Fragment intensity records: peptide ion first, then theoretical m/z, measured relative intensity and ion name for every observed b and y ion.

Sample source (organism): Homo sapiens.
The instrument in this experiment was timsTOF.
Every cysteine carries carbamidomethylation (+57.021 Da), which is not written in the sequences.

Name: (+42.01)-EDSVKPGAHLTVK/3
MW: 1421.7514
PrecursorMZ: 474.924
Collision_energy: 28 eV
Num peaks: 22
246.181 21 y2
287.087 33 b2
299.190 58 y5^2
334.708 37 y6^2
347.229 21 y3
363.219 76 y7^2
374.119 63 b3
411.745 100 y8^2
460.313 72 y4
475.793 66 y9^2
482.230 75 b9^2
525.327 40 y10^2
568.843 84 y11^2
589.296 39 b11^2
597.372 53 y5
626.356 94 y12^2
668.409 27 y6
725.430 22 y7
755.357 65 b7
822.483 88 y8
826.394 22 b8
950.578 19 y9

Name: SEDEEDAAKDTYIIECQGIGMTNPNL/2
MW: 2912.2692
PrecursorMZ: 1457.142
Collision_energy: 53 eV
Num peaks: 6
343.198 100 y3
746.350 39 y7
916.456 23 y9
1090.417 28 b10
1354.528 33 b12
1467.612 19 b13

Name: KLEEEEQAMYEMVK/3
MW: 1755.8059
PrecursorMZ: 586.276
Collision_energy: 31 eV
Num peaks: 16
242.186 35 b2
335.167 79 y5^2
377.222 36 y3
500.236 61 y8^2
500.271 26 b4
506.264 47 y4
544.750 68 b9^2
629.278 29 y10^2
629.314 45 b5
669.328 91 y5
758.357 100 b6
800.368 24 y6
871.405 80 y7
886.415 48 b7
957.452 61 b8
999.464 25 y8

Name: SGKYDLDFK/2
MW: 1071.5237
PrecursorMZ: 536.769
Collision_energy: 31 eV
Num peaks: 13
273.156 7 b3
294.181 69 y2
409.208 16 y3
436.219 24 b4
522.292 21 y4
551.246 25 b5
637.319 39 y5
664.330 12 b6
779.357 54 b7
800.383 100 y6
926.425 6 b8
928.477 10 y7
985.499 3 y8

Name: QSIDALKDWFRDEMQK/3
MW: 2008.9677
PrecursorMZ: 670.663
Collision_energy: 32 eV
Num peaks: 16
406.212 29 y3
444.209 66 b4
515.246 88 b5
535.254 36 y4
570.269 100 y8^2
627.782 37 y9^2
650.281 31 y5
691.830 40 y10^2
802.889 60 b13^2
806.383 79 y6
841.404 61 y13^2
868.409 71 b14^2
897.946 28 y14^2
932.438 86 b15^2
941.462 85 y15^2
1139.530 66 y8

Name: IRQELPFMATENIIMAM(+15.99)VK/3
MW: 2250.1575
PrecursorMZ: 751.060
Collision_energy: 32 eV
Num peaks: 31
369.219 76 b6^2
398.251 38 b3
442.753 85 b7^2
508.273 31 b8^2
527.294 67 b4
543.792 80 b9^2
583.301 43 y10^2
594.316 67 b10^2
595.294 93 y5
640.378 20 b5
658.837 57 b11^2
708.378 100 y6
715.858 44 b12^2
772.401 42 b13^2
806.401 82 y14^2
821.462 22 y7
828.943 66 b14^2
884.499 58 b7
894.463 23 b15^2
927.464 36 y16^2
929.981 91 b16^2
935.505 41 y8
1003.499 44 b17^2
1015.539 19 b8
1064.548 36 y9
1086.576 32 b9
1165.596 44 y10
1187.624 22 b10
1236.633 23 y11
1316.667 38 b11
1430.710 33 b12

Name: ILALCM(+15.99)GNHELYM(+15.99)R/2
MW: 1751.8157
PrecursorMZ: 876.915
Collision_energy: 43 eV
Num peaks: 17
298.213 100 b3
322.154 68 y2
411.297 64 b4
485.218 95 y3
571.327 58 b5
598.302 35 y4
718.363 73 b6
727.344 57 y5
864.403 41 y6
978.446 51 y7
1026.486 28 b9
1035.468 87 y8
1155.529 37 b10
1182.503 39 y9
1268.613 44 b11
1342.534 60 y10
1455.618 25 y11